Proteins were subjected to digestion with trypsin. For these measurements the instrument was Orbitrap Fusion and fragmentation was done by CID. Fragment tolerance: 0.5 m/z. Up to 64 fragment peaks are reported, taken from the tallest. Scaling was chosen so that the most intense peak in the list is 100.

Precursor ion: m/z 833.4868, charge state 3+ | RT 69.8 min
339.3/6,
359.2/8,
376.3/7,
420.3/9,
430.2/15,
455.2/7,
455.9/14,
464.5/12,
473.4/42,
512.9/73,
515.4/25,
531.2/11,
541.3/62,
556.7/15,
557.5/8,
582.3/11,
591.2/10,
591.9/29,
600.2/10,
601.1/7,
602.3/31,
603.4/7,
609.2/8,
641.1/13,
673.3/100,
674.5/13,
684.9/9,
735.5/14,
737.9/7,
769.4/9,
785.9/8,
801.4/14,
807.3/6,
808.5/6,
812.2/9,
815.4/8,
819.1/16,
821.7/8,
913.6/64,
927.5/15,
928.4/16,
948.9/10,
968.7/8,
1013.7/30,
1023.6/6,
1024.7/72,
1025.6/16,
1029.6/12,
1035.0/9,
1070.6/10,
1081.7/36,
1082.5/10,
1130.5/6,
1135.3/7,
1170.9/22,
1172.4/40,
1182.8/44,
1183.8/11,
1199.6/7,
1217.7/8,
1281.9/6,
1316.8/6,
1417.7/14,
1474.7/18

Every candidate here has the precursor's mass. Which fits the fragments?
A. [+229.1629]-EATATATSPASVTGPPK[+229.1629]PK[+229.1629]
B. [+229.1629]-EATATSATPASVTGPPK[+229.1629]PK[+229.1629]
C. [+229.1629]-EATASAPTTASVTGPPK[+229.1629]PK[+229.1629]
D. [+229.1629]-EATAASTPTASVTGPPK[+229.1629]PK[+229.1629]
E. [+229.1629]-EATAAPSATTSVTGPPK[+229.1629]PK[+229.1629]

E, which is [+229.1629]-EATAAPSATTSVTGPPK[+229.1629]PK[+229.1629].

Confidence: 99%
Assignments: {"359.2": "b1", "376.3": "y1", "430.2": "b2", "464.5": "y4²⁺", "473.4": "y2", "512.9": "y5²⁺", "515.4": "b9²⁺", "531.2": "b3", "541.3": "y6²⁺", "591.9": "y7²⁺", "602.3": "b4", "603.4": "b4 13C", "609.2": "b11²⁺", "673.3": "b5", "674.5": "b5 13C", "684.9": "y9²⁺", "735.5": "y10²⁺", "737.9": "b14²⁺", "785.9": "y11²⁺", "821.7": "y12²⁺", "913.6": "y14²⁺", "927.5": "y4", "928.4": "b8", "948.9": "y15²⁺", "1013.7": "b17²⁺", "1024.7": "y5", "1025.6": "y5 13C", "1029.6": "b9", "1035.0": "y17²⁺", "1070.6": "y18²⁺", "1081.7": "y6", "1130.5": "b10", "1182.8": "y7", "1183.8": "y7 13C", "1199.6": "b11-H2O", "1217.7": "b11", "1281.9": "y8", "1316.8": "b12", "1417.7": "b13", "1474.7": "b14"}